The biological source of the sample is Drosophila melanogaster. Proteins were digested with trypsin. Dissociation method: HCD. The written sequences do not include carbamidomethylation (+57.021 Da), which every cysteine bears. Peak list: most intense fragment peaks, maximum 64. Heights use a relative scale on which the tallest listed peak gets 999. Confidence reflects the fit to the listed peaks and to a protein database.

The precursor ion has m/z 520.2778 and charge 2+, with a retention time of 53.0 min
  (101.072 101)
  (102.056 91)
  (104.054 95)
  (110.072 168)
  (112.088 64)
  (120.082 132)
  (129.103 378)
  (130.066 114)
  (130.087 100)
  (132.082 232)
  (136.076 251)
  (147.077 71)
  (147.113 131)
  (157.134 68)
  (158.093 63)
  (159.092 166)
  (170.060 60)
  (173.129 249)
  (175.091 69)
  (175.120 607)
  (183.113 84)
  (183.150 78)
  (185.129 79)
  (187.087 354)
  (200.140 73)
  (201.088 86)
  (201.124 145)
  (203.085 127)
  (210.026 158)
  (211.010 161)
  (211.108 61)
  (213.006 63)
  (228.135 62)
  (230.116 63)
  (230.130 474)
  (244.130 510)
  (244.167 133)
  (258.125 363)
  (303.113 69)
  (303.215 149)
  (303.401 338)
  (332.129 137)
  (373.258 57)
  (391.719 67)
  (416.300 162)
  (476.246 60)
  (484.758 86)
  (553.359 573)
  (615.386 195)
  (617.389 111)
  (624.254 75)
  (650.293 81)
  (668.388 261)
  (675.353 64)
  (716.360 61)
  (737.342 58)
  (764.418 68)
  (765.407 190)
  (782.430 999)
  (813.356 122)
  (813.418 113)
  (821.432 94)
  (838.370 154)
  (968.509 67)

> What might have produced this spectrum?
AWNDHLKR
Chance of being right: 99%

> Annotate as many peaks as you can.
110.072 = imm H | 112.088 = imm R-NH3 | 158.093 = y1-NH3 | 159.092 = imm W | 175.120 = y1 | 230.130 = a2 | 258.125 = b2 | 303.215 = y2 | 391.719 = y6++ | 416.300 = y3 | 476.246 = y7-NH3++ | 484.758 = y7++ | 553.359 = y4 | 624.254 = b5 | 668.388 = y5 | 737.342 = b6 | 764.418 = y6-H2O | 765.407 = y6-NH3 | 782.430 = y6 | 968.509 = y7